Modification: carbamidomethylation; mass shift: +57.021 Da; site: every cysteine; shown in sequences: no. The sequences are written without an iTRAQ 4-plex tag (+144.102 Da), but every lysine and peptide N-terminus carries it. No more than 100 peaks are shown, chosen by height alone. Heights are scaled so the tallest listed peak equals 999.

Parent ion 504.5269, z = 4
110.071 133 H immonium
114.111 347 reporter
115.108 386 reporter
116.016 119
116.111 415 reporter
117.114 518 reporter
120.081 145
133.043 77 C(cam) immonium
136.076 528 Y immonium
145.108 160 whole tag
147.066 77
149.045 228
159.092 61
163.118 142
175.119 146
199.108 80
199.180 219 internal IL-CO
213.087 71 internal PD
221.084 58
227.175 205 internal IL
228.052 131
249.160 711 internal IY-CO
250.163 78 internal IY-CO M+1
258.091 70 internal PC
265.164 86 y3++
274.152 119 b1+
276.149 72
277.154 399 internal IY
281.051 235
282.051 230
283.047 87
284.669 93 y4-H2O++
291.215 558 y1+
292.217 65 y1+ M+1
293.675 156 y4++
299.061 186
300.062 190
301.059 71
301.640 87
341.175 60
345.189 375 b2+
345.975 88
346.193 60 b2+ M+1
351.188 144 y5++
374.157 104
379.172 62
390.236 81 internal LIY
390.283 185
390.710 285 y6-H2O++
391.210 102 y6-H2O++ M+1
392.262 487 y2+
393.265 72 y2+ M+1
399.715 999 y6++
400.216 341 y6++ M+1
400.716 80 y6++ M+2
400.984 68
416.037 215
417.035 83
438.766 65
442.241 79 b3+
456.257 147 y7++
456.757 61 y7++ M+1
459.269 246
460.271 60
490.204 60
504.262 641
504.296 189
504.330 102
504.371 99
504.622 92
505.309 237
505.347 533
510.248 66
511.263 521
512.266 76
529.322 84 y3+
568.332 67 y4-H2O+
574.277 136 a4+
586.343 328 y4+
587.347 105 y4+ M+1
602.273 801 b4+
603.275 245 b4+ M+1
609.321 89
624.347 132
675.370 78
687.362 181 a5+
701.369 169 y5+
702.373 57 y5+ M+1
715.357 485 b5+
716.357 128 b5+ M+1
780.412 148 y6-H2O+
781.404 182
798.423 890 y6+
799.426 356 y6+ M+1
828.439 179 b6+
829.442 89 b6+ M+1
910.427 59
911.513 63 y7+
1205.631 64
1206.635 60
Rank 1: EAPCILIYIPDGHTK
P(correct): 99%
Calculated mass: 2014.0801 Da
Share of listed intensity explained: 66%
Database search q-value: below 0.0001
Source protein: Bifunctional glutamate/proline--tRNA ligase (Eprs1, Q8CGC7)
Residues: 694-708
Protein's organism: Mus musculus
Observed mass: 2014.078 Da
Order not shown by the fragments: I7-Y8

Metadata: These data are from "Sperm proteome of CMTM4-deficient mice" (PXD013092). Sample: Mus musculus. Sample conditions: material: sperm; itraq mix: Cmtm4 knockout and wild type. Enzyme: trypsin. Which instrument? Q Exactive.